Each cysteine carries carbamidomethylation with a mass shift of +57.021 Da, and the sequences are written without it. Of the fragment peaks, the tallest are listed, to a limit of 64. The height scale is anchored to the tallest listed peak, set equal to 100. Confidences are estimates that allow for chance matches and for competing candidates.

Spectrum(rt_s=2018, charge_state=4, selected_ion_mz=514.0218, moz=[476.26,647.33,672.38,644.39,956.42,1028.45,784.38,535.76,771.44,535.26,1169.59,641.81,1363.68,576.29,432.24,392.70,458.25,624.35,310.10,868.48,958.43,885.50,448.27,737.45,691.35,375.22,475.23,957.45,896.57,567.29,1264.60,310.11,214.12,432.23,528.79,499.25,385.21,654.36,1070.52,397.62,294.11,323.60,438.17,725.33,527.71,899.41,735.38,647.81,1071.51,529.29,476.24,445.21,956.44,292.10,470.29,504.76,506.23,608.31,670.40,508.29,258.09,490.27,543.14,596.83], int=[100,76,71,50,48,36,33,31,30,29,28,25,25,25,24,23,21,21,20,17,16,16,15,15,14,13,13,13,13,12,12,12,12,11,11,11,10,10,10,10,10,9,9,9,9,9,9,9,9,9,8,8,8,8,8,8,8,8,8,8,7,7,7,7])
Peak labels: y_3 = 475.23, y_4 = 576.29, y_5 = 647.33, y_6 = 784.38, y_6++ = 392.70, y_7 = 899.41, y_8 = 956.44, y_9++ = 535.26, y_11++ = 641.81, y_12++ = 691.35, b_3 = 375.22, b_4 = 476.26, b_6 = 672.38, b_7 = 771.44, b_8 = 885.50, y_11-H2O = 1264.60, y_12-H2O = 1363.68, b_4-H2O = 458.25, b_6-H2O = 654.36, b_8-NH3 = 868.48, a_4 = 448.27, a_6 = 644.39, internal VN = 214.12, internal GDH = 310.11, internal VIGD = 385.21
Likeliest peptide: RAFTPVVNVIGDHATYHR [firm]
PTMs: none
Molecular formula: C92H141N29O25
Share of listed intensity explained: 57%
Protein: Acetolactate synthase (CCNA_00397, A0A0H3C5S6)
Measured neutral mass: 2052.058 Da
Order not fixed by the main ion series: R1-F3, P5-V6, Y16-R18

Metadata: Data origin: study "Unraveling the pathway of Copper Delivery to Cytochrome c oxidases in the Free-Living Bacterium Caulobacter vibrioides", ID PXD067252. Material from Caulobacter vibrioides NA1000 was analysed. Experimental condition: strain: NA1000; material: whole cells. The peptides come from proteins digested with trypsin. MS used: timsTOF Pro.